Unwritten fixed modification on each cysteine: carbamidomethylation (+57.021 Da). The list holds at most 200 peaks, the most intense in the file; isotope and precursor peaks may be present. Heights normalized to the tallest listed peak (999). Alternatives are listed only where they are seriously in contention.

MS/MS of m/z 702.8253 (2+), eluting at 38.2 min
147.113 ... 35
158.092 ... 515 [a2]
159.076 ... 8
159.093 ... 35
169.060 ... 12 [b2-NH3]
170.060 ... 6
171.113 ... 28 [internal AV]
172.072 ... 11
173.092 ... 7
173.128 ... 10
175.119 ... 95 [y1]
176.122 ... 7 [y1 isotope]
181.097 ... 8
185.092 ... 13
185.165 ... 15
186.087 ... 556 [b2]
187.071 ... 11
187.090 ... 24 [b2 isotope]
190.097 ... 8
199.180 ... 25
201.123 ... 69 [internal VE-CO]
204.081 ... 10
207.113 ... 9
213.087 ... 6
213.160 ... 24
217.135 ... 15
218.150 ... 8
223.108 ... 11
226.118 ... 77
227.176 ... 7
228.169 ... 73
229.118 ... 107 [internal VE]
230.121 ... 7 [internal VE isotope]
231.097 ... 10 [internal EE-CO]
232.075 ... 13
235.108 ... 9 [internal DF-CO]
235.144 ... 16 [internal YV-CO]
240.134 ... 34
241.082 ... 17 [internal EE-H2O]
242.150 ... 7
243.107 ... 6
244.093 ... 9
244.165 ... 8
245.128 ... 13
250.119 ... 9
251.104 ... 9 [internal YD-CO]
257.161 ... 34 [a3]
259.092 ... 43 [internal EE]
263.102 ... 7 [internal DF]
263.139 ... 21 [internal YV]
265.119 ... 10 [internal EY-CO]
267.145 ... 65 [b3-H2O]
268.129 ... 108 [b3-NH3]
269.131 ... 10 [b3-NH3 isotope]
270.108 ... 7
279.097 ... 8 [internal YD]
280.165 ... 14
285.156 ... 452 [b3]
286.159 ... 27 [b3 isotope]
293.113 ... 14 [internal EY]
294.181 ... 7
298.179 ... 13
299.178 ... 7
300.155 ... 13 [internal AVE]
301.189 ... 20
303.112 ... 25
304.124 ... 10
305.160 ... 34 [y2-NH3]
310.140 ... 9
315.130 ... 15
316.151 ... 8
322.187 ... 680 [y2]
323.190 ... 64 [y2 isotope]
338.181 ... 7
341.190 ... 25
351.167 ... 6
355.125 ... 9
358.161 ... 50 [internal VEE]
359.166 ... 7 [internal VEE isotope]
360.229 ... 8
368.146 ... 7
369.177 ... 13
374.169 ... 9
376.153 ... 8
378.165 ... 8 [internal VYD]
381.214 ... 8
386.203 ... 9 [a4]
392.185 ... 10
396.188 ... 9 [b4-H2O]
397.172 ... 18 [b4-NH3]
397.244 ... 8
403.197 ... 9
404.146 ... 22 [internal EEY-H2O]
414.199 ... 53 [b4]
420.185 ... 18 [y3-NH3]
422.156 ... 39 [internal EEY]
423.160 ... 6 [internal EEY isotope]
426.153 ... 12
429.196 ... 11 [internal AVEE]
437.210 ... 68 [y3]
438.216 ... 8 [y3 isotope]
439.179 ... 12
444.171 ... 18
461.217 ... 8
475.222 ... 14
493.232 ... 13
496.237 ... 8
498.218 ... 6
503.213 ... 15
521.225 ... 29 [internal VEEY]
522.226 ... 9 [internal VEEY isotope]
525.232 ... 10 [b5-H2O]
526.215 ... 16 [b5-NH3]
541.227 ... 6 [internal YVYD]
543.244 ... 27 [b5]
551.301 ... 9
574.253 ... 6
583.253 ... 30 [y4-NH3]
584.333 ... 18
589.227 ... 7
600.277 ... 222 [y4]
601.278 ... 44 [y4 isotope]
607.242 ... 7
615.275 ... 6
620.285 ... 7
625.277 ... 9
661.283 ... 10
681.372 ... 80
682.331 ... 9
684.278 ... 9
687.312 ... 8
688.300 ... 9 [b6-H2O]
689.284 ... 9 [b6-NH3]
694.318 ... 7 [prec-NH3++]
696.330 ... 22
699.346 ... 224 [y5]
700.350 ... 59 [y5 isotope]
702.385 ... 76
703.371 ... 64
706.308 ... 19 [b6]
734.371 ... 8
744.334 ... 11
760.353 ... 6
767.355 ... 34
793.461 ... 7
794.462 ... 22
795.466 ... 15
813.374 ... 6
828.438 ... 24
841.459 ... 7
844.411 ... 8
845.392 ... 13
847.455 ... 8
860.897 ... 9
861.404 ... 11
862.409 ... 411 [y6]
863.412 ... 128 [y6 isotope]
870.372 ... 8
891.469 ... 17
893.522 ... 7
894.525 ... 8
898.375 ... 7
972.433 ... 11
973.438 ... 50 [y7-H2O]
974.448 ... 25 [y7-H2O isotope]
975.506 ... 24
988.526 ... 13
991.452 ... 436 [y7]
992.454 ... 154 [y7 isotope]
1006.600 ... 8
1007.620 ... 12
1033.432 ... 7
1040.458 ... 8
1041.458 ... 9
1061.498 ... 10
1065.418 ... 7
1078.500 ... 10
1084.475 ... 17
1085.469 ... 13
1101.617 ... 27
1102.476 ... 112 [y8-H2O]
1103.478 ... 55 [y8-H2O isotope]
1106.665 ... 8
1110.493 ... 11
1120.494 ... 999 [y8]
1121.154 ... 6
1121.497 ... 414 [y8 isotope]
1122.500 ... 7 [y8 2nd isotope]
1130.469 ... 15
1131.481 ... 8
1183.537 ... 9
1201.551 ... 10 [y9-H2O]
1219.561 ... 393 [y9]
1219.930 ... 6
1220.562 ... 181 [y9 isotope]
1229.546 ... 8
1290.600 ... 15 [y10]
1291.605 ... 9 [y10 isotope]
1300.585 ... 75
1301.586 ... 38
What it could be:
  NAVEEYVYDFR | confident
Calculated mass: 1403.6357 Da; Precursor error: +0.2 ppm; Intensity explained: 80%; Bonds covered: 10 of 10; From protein: Heat shock 70 kDa protein 4L (HSPA4L, A0A9L0R8B3); Location: 725-735; Taxon: Equus caballus

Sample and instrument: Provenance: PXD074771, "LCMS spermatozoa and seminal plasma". The sample is from Equus caballus. Ejaculates separated into seminal plasma and sperm pellet; proteins digested and analysed by Vanquish nanoLC with Orbitrap Exploris 240 in DDA mode; Sequest HT search against horse UniProt proteome, 1% FDR. Sample details: material: spermatozoa (semen pellet). Digestion was done with trypsin. Precursor fragmentation: HCD.